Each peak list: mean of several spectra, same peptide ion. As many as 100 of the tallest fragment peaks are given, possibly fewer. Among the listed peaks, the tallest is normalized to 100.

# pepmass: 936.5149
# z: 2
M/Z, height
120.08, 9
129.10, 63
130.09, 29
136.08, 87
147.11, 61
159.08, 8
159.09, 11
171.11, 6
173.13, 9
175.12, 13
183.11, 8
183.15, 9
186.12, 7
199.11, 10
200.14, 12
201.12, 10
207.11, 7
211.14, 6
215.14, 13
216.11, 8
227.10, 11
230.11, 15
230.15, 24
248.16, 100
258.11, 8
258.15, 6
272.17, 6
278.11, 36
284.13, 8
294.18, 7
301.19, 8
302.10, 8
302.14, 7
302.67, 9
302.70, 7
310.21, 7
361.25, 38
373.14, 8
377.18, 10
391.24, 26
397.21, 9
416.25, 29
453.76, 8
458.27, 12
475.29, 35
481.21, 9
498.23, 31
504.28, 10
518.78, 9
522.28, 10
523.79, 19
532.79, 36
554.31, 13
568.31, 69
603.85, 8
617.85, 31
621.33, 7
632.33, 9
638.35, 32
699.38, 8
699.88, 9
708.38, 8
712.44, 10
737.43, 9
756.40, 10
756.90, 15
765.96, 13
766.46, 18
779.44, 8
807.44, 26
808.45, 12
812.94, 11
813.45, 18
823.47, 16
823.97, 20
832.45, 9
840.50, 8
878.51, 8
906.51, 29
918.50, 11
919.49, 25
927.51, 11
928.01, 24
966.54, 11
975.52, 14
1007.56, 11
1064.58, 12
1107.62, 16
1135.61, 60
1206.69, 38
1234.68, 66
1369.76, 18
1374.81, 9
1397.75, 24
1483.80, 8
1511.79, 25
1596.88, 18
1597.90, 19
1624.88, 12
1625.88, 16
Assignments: y1-H2O = 129.10, y1-NH3 = 130.09, imm(Y) = 136.08, y1 = 147.11, internal TG = 159.08, internal AV = 171.11, internal VT-CO = 173.13, internal VT-H2O = 183.11, internal PI-CO = 183.15, a2 = 199.11, internal VT = 201.12, internal PI = 211.14, internal LT = 215.14, b2 = 227.10, internal TGA = 230.11, y2-H2O = 230.15, y2 = 248.16, internal VTG = 258.15, internal YN = 278.11, internal PIV = 310.21, y3 = 361.25, internal VYN = 377.18, b8^2+ = 453.76, y4-NH3 = 458.27, y4 = 475.29, b4-NH3 = 481.21, b4 = 498.23, b9^2+ = 504.28, b10-H2O^2+ = 523.79, b10^2+ = 532.79, b11^2+ = 568.31, b12^2+ = 617.85, y5-NH3 = 621.33, y5 = 638.35, b13^2+ = 699.38, b13^2+ 13C = 699.88, b6 = 708.38, y6 = 737.43, b14^2+ = 756.40, b14^2+ 13C = 756.90, y14^2+ = 765.96, y14^2+ 13C = 766.46, a7 = 779.44, b7 = 807.44, y7 = 808.45, b15^2+ = 812.94, b15^2+ 13C = 813.45, y15^2+ = 823.47, y15^2+ 13C = 823.97, a8 = 878.51, b8 = 906.51, precursor-H2O^2+ = 927.51, precursor-NH3^2+ = 928.01, y9 = 966.54, b9 = 1007.56, b10 = 1064.58, a11 = 1107.62, b11 = 1135.61, a12 = 1206.69, b12 = 1234.68, a13 = 1369.76, y13 = 1374.81, b13 = 1397.75, a14 = 1483.80, b14 = 1511.79, a15 = 1596.88, a15 13C = 1597.90, b15 = 1624.88, b15 13C = 1625.88
Interpretation: PEDRPIVVTGAVYNLTK
Posterior probability: 99%
Formula: C84H138N22O26
Monoisotopic mass: 1871.0153 Da
Intensity explained: 82%
Bond coverage: 14 of 16
Source protein: Ferrichrome outer membrane transporter/phage receptor (fhuA, P06971)
Stretches of unproven order: P1-E2, P5-I6

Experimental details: The sample was taken from Escherichia coli. Peptide fragmentation: HCD.